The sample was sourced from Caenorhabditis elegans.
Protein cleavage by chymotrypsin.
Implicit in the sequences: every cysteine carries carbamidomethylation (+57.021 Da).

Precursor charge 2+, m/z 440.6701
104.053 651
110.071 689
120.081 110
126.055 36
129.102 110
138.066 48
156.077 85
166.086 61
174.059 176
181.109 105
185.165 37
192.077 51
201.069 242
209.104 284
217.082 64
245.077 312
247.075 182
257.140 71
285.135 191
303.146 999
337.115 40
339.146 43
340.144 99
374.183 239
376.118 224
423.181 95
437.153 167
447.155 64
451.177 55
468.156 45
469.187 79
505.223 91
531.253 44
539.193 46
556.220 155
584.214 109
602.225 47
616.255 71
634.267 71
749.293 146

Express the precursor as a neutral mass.
Neutral mass = 2 × (m/z − 1.00728) = 879.326 Da.

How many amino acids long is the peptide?
7 amino acid residues.

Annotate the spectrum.
* 166.09 = y1
* 303.15 = y2
* 374.18 = y3
* 505.22 = y4
* 634.27 = y5
* 749.29 = y6
* 247.08 = b2
* 376.12 = b3
* 285.14 = y2-H2O
* 616.26 = y5-H2O
* 181.11 = int. AH-CO
* 209.10 = int. AH
* 217.08 = int. DE-CO
* 245.08 = int. DE
* 340.14 = int. MAH
* 447.16 = int. DEMA
* 469.19 = int. EMAH
* 104.05 = imm(M)
* 110.07 = imm(H)
* 120.08 = imm(F)

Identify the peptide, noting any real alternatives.
MDEMAHF
Conf.: high, 99%
Other candidates: none

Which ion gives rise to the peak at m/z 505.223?
m/z 505.223 corresponds to y4, i.e. the last 4 residues (MAHF), charge 1+.

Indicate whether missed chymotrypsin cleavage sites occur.
Missed sites: 0.